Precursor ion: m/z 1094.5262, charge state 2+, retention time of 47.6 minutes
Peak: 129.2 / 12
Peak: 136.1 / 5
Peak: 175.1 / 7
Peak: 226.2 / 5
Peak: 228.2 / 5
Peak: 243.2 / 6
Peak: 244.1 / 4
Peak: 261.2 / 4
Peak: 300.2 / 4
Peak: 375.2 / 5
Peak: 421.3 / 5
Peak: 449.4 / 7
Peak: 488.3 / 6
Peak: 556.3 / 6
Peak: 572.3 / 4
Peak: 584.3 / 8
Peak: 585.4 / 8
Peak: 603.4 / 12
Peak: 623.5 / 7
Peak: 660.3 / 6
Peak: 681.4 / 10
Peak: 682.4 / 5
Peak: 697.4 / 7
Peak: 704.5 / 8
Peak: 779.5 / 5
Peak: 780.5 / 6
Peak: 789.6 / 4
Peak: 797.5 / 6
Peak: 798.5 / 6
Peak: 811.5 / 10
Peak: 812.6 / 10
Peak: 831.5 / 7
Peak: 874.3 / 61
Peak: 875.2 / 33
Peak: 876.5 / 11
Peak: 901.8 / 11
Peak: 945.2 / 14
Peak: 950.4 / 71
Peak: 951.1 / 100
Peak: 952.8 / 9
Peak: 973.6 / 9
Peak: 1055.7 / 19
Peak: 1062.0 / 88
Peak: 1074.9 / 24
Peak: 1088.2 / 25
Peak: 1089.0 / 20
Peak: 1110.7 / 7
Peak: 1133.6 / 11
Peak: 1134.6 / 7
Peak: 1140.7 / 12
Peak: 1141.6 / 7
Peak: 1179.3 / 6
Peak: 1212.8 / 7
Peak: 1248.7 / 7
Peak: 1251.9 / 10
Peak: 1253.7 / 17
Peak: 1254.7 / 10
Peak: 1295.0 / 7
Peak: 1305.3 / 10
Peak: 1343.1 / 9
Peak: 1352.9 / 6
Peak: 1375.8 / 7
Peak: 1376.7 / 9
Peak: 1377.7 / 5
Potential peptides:
1. IEGYEDQ(+0.98)VLITEHGDLGNGK (75%)
2. something else (25%)
Neutral mass: 2187.038 Da
Matched peaks:
Peak: 129.2 / 12 = y1-H2O
Peak: 136.1 / 5 = immonium Y
Peak: 175.1 / 7 = ?
Peak: 226.2 / 5 = b2-NH3
Peak: 228.2 / 5 = ?
Peak: 243.2 / 6 = b2
Peak: 244.1 / 4 = ?
Peak: 261.2 / 4 = ?
Peak: 300.2 / 4 = ?
Peak: 375.2 / 5 = y4
Peak: 421.3 / 5 = ?
Peak: 449.4 / 7 = ?
Peak: 488.3 / 6 = y5
Peak: 556.3 / 6 = ?
Peak: 572.3 / 4 = ?
Peak: 584.3 / 8 = ?
Peak: 585.4 / 8 = ?
Peak: 603.4 / 12 = y6
Peak: 623.5 / 7 = ?
Peak: 660.3 / 6 = y7
Peak: 681.4 / 10 = ?
Peak: 682.4 / 5 = ?
Peak: 697.4 / 7 = ?
Peak: 704.5 / 8 = ?
Peak: 779.5 / 5 = y8-H2O
Peak: 780.5 / 6 = y8-NH3
Peak: 789.6 / 4 = ?
Peak: 797.5 / 6 = y8
Peak: 798.5 / 6 = ?
Peak: 811.5 / 10 = ?
Peak: 812.6 / 10 = ?
Peak: 831.5 / 7 = ?
Peak: 874.3 / 61 = ?
Peak: 875.2 / 33 = ?
Peak: 876.5 / 11 = ?
Peak: 901.8 / 11 = ?
Peak: 945.2 / 14 = y17(2+)
Peak: 950.4 / 71 = ?
Peak: 951.1 / 100 = ?
Peak: 952.8 / 9 = ?
Peak: 973.6 / 9 = y18(2+)
Peak: 1055.7 / 19 = ?
Peak: 1062.0 / 88 = ?
Peak: 1074.9 / 24 = ?
Peak: 1088.2 / 25 = ?
Peak: 1089.0 / 20 = ?
Peak: 1110.7 / 7 = ?
Peak: 1133.6 / 11 = a10
Peak: 1134.6 / 7 = ?
Peak: 1140.7 / 12 = y11
Peak: 1141.6 / 7 = y11 iso1
Peak: 1179.3 / 6 = ?
Peak: 1212.8 / 7 = ?
Peak: 1248.7 / 7 = ?
Peak: 1251.9 / 10 = ?
Peak: 1253.7 / 17 = y12
Peak: 1254.7 / 10 = y12 iso1
Peak: 1295.0 / 7 = ?
Peak: 1305.3 / 10 = ?
Peak: 1343.1 / 9 = ?
Peak: 1352.9 / 6 = y13
Peak: 1375.8 / 7 = ?
Peak: 1376.7 / 9 = ?
Peak: 1377.7 / 5 = ?

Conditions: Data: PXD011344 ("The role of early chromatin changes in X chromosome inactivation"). Organism of origin: Mus musculus. The protein sample was treated with trypsin for digestion. Mass spectrometer Orbitrap Fusion, fragmentation HCD. Fragments were measured at unit resolution, so match them within 0.5 m/z.